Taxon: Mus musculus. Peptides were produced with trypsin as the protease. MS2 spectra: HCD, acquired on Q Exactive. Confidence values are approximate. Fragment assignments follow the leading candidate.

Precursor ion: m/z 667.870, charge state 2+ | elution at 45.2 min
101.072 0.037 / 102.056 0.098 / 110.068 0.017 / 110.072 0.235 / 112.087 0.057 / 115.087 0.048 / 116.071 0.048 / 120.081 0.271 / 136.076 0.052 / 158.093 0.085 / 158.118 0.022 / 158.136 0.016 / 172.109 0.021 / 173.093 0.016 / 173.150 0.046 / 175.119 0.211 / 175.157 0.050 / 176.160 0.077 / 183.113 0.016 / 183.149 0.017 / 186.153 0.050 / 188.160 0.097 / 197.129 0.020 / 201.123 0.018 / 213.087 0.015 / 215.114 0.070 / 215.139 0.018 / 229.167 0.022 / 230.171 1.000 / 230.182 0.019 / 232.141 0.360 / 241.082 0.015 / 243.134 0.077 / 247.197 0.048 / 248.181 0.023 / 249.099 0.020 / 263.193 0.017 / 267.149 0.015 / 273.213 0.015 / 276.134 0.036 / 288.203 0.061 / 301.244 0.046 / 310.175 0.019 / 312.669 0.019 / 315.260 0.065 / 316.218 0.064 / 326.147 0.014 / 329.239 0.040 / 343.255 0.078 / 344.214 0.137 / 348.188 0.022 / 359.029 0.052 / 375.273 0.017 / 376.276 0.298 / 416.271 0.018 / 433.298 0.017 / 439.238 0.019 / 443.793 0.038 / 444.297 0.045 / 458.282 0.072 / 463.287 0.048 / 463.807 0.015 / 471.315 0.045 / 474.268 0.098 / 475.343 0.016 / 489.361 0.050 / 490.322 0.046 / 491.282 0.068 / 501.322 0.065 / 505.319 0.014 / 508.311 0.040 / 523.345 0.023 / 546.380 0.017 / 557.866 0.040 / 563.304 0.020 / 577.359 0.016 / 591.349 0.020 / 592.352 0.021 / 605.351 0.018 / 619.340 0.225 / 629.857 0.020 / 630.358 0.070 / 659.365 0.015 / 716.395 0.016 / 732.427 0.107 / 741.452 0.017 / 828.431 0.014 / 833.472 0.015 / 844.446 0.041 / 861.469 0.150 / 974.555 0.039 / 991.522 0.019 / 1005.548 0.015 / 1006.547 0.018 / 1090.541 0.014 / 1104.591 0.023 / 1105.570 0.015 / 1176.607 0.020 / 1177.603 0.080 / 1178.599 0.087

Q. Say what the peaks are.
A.
whole tag: 230.17
y2: 232.14
imm. F: 120.08
b3: 619.34
y1: 175.12
b5: 861.47
b1: 344.21
b4: 732.43
imm. E: 102.06
y4: 474.27
y1-NH3: 158.09
y2-NH3: 215.11
b2: 491.28
a1: 316.22
imm. R-NH3: 112.09
a2: 463.29
y7: 844.45
b6: 974.56
imm. Q: 101.07
a3: 591.35
y8: 991.52
y6: 716.40
a5: 833.47

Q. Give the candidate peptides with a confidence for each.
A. [+229.1629]-NFQIELEGR
Estimated probability: 99%